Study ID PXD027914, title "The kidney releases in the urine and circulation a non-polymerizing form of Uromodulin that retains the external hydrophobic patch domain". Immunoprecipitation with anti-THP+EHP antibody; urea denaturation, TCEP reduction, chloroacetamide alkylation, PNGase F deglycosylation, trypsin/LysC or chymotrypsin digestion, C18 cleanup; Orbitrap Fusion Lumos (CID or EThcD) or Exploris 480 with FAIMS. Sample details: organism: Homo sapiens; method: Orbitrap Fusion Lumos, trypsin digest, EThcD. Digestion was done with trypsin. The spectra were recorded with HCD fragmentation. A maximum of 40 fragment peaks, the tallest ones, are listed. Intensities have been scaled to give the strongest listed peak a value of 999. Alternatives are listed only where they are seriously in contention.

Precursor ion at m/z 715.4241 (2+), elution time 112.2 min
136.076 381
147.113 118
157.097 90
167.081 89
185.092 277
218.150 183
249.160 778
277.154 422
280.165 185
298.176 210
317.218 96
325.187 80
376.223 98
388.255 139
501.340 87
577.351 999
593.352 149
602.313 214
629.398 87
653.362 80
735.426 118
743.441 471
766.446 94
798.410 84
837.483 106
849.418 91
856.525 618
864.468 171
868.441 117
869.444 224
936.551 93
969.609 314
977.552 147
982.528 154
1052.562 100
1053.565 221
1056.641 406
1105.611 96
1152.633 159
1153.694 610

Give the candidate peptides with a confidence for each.
LYPSILNQIAVAK
Estimated probability: 0.99

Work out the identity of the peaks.
136.076,immonium Y
147.113,y1
157.097,internal PS-28
167.081,internal PS-18
185.092,internal PS
218.150,y2
249.160,a2
277.154,b2
280.165,internal PSI-18
298.176,internal PSI
317.218,y3
388.255,y4
501.340,y5
577.351,y11^2
629.398,y6
653.362,internal PSILNQ
743.441,y7
856.525,y8
969.609,y9
1056.641,y10
1153.694,y11